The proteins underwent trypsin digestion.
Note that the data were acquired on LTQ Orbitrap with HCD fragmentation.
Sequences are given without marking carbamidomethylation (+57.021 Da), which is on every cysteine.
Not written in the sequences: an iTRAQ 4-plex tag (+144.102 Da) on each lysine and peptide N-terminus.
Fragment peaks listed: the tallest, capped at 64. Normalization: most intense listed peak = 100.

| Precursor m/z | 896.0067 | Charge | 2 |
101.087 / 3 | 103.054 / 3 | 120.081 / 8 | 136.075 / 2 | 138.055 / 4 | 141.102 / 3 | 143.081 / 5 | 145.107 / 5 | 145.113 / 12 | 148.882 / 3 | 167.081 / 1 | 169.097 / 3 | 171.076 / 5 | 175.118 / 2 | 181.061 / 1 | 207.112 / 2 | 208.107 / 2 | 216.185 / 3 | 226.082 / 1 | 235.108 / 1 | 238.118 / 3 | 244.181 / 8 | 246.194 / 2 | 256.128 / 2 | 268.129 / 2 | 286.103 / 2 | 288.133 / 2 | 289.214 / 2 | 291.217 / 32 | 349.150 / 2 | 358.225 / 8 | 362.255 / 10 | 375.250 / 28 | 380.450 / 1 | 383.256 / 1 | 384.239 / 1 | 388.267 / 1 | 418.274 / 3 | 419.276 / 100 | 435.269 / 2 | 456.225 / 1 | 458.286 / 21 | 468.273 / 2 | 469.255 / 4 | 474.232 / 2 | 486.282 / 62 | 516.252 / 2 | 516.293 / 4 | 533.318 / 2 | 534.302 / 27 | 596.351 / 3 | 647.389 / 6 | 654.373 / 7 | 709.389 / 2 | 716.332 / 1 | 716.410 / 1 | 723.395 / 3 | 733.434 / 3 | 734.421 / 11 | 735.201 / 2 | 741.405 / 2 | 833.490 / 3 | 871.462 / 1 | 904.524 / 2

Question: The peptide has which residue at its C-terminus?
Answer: It is lysine (K).

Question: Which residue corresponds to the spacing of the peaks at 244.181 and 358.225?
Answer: The gap equals 114.044 and corresponds to asparagine (N), which has a residue mass of 114.043.

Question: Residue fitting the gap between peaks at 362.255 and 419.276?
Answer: The interval measures 57.021 and matches glycine (G), residue mass 57.021.

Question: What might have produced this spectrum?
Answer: VNQPASFAVSLNGAK [0.99]

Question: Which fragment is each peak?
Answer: imm(F) 120.08, internal-PA-28 141.10, internal-PA 169.10, internal-SF-28 207.11, a1 216.19, internal-SF 235.11, b1 244.18, y1 291.22, b2 358.23, y2 362.26, y3 419.28, a3 458.29, b3-18 468.27, b3-17 469.26, b3 486.28, y4-17 516.29, y4 533.32, b5 654.37, y6-17 716.41, b6-18 723.40, y6 733.43, b6 741.41, b7-17 871.46

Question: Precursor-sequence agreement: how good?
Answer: Error +3.3 ppm vs. calculated m/z 896.0038.